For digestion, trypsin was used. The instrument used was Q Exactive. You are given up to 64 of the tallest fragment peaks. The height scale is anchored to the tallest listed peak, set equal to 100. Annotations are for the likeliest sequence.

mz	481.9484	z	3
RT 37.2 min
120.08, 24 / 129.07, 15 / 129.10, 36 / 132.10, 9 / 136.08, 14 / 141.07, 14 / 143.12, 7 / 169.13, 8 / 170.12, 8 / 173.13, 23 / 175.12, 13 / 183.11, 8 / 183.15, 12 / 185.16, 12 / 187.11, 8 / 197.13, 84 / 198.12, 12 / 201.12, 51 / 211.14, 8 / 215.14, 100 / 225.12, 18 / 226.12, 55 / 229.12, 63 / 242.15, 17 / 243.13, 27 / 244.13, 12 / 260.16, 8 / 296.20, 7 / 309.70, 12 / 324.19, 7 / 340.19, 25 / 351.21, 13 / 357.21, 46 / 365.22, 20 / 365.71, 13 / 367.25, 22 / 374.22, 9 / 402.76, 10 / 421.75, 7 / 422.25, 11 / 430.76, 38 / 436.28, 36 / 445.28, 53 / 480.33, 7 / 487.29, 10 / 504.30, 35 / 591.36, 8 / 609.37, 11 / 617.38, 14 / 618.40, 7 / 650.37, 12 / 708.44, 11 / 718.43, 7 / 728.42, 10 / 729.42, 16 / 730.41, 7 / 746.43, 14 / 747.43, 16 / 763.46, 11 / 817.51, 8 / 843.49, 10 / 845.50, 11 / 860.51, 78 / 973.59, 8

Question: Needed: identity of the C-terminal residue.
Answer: Leucine or isoleucine [L/I].

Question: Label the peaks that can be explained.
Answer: 132.10 is y1 +L, 260.16 is y2 +Q, 357.21 is y3 +P, 650.37 is y5 +RH, 763.46 is y6 +L, 860.51 is y7 +P, 430.76 is y7^2, 973.59 is y8 +L, 243.13 is b2 +EL, 242.15 is y2-18, 340.19 is y3-17, 746.43 is y6-17, 843.49 is y7-17, 225.12 is b2-18, 324.19 is b3-18, 215.14 is a2, 367.25 is int. PLR, 504.30 is int. PLRH, 729.42 is int. PLRHPQ

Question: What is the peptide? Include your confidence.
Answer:
1. ELVELPLRHPQL	99%